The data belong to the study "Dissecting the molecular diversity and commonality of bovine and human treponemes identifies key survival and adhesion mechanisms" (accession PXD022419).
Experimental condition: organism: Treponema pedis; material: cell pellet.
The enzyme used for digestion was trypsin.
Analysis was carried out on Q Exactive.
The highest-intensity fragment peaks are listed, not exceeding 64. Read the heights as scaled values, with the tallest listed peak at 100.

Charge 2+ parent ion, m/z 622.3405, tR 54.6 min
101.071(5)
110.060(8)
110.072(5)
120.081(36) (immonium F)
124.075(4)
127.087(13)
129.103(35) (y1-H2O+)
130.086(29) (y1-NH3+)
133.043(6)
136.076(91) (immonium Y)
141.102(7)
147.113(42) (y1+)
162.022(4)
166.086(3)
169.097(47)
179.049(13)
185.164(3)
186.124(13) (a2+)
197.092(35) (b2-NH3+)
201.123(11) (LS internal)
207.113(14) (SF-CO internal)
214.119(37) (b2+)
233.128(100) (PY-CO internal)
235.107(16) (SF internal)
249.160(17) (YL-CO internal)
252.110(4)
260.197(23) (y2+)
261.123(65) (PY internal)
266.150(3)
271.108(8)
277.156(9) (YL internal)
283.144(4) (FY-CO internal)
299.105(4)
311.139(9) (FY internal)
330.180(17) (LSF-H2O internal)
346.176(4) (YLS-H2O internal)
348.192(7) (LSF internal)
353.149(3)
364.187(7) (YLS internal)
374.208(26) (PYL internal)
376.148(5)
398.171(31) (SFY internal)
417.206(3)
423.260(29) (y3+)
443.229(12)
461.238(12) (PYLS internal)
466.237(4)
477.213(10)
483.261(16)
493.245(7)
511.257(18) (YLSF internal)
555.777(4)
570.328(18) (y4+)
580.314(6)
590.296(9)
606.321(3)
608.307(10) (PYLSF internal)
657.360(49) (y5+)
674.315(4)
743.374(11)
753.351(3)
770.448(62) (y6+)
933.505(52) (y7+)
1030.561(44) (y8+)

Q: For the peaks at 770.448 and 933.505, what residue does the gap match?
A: Between the peaks lies a gap of 163.057, matching tyrosine (Y), for which the residue mass is 163.063.

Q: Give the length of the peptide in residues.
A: The peptide is 10 residues long.

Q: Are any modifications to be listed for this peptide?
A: No, nothing to report.

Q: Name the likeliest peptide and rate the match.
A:
1) VNPYLSFYIK, probability 99%

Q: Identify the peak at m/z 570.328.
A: Ion: y4+. m/z: 570.328. Corresponds to the last 4 residues (FYIK), charge 1+.

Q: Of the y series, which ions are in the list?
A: y1, y2, y3, y4, y5, y6, y7 and y8.

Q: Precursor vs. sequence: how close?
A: Compared with the calculated m/z (622.3397), the error amounts to +1.3 ppm.